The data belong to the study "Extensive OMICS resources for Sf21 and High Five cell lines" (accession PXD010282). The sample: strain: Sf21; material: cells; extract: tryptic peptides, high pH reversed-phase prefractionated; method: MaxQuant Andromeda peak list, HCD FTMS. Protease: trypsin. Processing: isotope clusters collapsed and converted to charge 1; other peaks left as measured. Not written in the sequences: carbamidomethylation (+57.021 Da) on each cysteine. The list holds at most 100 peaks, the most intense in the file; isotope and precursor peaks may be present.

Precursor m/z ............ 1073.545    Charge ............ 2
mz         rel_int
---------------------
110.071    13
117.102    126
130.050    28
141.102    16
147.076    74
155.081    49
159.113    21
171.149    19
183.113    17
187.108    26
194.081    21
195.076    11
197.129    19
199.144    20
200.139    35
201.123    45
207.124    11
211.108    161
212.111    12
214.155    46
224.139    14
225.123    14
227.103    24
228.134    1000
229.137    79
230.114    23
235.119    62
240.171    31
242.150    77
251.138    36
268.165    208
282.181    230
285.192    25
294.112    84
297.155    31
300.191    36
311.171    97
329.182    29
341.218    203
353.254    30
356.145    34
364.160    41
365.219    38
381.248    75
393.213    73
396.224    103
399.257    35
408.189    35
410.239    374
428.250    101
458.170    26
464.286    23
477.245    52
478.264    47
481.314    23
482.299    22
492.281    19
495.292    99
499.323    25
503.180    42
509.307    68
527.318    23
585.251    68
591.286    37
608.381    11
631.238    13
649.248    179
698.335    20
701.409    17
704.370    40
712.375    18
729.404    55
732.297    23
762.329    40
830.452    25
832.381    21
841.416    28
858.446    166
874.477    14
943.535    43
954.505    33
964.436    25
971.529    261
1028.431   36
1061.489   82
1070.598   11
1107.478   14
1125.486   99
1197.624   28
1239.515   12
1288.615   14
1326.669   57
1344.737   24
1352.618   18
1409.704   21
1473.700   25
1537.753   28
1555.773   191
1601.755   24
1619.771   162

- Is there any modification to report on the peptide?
  Yes. What should be reported: oxidation on M18.

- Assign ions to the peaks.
  immonium H (110.071); y1-17 (130.050); y1 (147.076); internal-PG (155.081); internal-SV-28 (159.113); internal-LS-18 (183.113); internal-SV (187.108); internal-VP (197.129); a2 (200.139); internal-LS (201.123); internal-PH-28 (207.124); b2-17 (211.108); b2-17 13C (212.111); internal-QL-28 (214.155); internal-PE (227.103); b2 (228.134); b2 13C (229.137); y2-64 (230.114); internal-PH (235.119); internal-QL (242.150); internal-PGI (268.165); internal-LSV-18 (282.181); y2 (294.112); internal-LSV (300.191); internal-QLS-18 (311.171); internal-QLS (329.182); b3 (341.218); internal-PEE (356.145); internal-PHE (364.160); internal-PGIL (381.248); b4-18 (410.239); b4 (428.250); internal-PHEL (477.245); internal-PGILN (495.292); a5 (499.323); internal-PEEM[Oxidation] (503.180); b5-18 (509.307); b5 (527.318); y5-64 (585.251); y5-18 (631.238); y5 (649.248); y6-64 (698.335); y6 (762.329); y8-64 (964.436); y8 (1028.431); y9-64 (1061.489); y9-18 (1107.478); y9 (1125.486); y11-64 (1288.615); y11 (1352.618); y14-64 (1555.773); y14-18 (1601.755); y14 (1619.771)

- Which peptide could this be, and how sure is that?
  - VQLSVPGILNPHELPEEM[Oxidation]Q, 99%

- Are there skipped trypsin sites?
  None.

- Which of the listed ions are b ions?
  b2, b3, b4 and b5.

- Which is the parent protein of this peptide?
  Exportin-1 (LOC118265323, A0A0S2MU13, Spodoptera frugiperda), residues 1042 to 1060; it is shared, with other genes numbering 1.